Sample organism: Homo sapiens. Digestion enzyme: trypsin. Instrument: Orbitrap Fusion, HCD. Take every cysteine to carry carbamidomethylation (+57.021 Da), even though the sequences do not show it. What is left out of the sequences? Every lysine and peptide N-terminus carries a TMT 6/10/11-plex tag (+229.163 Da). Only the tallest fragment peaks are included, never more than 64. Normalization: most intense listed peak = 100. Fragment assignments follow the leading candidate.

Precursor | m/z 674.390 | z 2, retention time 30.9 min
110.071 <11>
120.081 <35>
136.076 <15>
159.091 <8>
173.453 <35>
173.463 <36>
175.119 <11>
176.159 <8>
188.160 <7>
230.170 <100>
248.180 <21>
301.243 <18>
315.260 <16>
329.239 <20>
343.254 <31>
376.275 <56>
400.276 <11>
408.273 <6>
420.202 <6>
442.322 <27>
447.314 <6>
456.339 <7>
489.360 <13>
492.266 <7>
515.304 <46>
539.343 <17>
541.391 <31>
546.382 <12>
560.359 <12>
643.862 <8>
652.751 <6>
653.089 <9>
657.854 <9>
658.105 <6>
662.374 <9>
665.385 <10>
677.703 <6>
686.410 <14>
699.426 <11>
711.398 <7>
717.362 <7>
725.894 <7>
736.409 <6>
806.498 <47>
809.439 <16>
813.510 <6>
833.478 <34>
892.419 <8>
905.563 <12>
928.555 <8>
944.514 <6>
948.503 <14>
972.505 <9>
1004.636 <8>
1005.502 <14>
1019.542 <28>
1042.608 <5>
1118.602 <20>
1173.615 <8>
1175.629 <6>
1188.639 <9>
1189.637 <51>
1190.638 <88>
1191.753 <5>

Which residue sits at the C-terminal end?
K, that is, lysine.

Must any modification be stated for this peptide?
Negative.

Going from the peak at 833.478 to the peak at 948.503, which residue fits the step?
The gap equals 115.025 and corresponds to aspartate (D), which has a residue mass of 115.027.

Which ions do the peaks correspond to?
imm F = 120.081, imm Y = 136.076, whole tag = 230.170, a1 = 301.243, b1 = 329.239, y1 = 376.275, b2 = 400.276, b3 = 515.304, y2 = 539.343, b4 = 662.374, parent-18^2 = 665.385, y3 = 686.410, b5 = 809.439, y4 = 833.478, a6 = 944.514, y5 = 948.503, b6 = 972.505, y6 = 1019.542

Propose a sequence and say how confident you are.
1. VADFFYK, 0.99

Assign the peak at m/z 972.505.
m/z 972.505 = b6; the first 6 residues (VADFFY), charge 1+.

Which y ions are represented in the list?
y1, y2, y3, y4, y5 and y6.

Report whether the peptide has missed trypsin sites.
The peptide contains none.

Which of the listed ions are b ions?
b1, b2, b3, b4, b5 and b6.